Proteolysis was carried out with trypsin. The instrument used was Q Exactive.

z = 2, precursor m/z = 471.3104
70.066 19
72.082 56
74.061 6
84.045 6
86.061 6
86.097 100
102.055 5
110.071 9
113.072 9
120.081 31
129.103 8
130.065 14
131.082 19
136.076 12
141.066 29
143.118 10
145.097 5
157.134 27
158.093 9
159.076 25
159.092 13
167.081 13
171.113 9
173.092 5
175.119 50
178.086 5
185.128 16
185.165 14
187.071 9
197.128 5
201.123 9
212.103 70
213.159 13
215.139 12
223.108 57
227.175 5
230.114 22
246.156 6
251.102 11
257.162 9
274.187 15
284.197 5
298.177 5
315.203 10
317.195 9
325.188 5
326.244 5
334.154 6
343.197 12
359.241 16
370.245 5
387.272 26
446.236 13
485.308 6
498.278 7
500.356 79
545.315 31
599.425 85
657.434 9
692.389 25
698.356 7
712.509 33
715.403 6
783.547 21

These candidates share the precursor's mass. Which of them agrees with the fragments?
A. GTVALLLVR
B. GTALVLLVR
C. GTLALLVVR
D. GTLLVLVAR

B - GTALVLLVR. Count the b and y ions that match: 6 for A, 10 for B, 6 for C and 4 for D.

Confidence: very high, 99%
Labelled peaks: 72.082 is imm(V), 74.061 is imm(T), 86.097 is imm(L/I), 131.082 is a2, 141.066 is b2-H2O, 145.097 is int(TA-CO), 157.134 is int(AL-CO), 158.093 is y1-NH3, 159.076 is b2, 173.092 is int(TA), 175.119 is y1, 185.128 is int(AL), 185.165 is int(LV-CO), 212.103 is b3-H2O, 213.159 is int(LV), 227.175 is int(LL), 230.114 is b3, 257.162 is y2-NH3, 274.187 is y2, 284.197 is int(ALV), 315.203 is a4, 325.188 is b4-H2O, 326.244 is int(LVL), 343.197 is b4, 370.245 is y3-NH3, 387.272 is y3, 500.356 is y4, 599.425 is y5, 712.509 is y6, 783.547 is y7